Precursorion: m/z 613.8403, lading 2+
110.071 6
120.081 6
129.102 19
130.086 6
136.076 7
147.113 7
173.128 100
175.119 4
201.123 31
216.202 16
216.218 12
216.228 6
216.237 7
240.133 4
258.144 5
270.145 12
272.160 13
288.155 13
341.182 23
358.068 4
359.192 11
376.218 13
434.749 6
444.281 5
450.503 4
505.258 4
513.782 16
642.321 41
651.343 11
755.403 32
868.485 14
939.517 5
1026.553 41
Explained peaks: y1 = 147.113; y3 = 376.218; y4 = 505.258; y5 = 642.321; y6 = 755.403; y7 = 868.485; y7(2+) = 434.749; y8 = 939.517; y9 = 1026.553; y9(2+) = 513.782; b2 = 201.123; b3 = 288.155; b4 = 359.192; y1-H2O = 129.102; y1-NH3 = 130.086; y2-NH3 = 258.144; b3-H2O = 270.145; b4-H2O = 341.182; a2 = 173.128; LSA internal = 272.160; imm H = 110.071
ID: SLSALIHETQK
Chance of being right: 99%
Other possibilities: none in contention
Chemical formula: C53H91N15O18
Theoretical neutral mass: 1225.6667 Da
Mass error: -0.5 ppm
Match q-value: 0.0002
Source protein: Chemotaxis protein (NAMH_1397, B9L601)
Protein positions: 55-65
Neutral mass: 1225.666 Da
Order not fixed by the main ion series: S1-L2, T9-Q10

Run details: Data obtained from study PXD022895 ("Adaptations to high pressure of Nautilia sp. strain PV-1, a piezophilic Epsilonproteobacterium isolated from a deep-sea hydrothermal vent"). The sample originates from Nautilia sp. PV-1. Sample details: strain: PV-1; material: cells; genome: NZ_CP026530. Protein digestion was performed with trypsin. Instrument for these spectra: Q Exactive HF.